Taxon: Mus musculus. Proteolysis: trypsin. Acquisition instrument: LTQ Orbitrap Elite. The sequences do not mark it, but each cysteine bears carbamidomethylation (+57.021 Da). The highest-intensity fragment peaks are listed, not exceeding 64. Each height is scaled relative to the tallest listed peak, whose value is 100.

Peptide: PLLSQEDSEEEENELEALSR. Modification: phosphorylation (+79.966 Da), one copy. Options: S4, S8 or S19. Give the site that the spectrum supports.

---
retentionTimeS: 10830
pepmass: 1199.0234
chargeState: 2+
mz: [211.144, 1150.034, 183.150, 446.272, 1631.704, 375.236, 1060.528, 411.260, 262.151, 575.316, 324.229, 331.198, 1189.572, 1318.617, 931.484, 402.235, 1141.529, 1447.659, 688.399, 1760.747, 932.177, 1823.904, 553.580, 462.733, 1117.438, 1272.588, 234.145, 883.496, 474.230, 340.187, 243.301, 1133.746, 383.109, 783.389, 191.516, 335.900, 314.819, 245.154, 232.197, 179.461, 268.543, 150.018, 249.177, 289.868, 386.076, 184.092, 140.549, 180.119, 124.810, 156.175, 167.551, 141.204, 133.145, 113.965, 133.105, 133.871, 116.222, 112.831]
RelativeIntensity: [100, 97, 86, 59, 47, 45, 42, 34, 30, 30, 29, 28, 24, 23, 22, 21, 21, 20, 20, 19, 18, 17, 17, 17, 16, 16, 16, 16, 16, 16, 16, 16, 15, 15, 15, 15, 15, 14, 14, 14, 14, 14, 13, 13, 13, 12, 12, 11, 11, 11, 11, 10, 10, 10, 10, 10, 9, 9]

S8 carries the modification: PLLSQEDS[Phospho]EEEENELEALSR. b4 at 411.260 and b7 at 783.389 will fit S8 but will not fit S4. Judged by y3 at 375.236, y4 at 446.272 and y9 at 1060.528, the fit is to S8 and not to S19.

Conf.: almost certain
Explained peaks: 211.144: b2 | 1150.034: parent-H3PO4++ | 183.150: a2 | 446.272: y4 | 1631.704: y14-H3PO4 | 375.236: y3 | 1060.528: y9 | 411.260: b4 | 262.151: y2 | 575.316: y5 | 324.229: b3 | 1189.572: y10 | 1318.617: y11 | 931.484: y8 | 1447.659: y12 | 688.399: y6 | 1760.747: y15-H3PO4 | 783.389: b7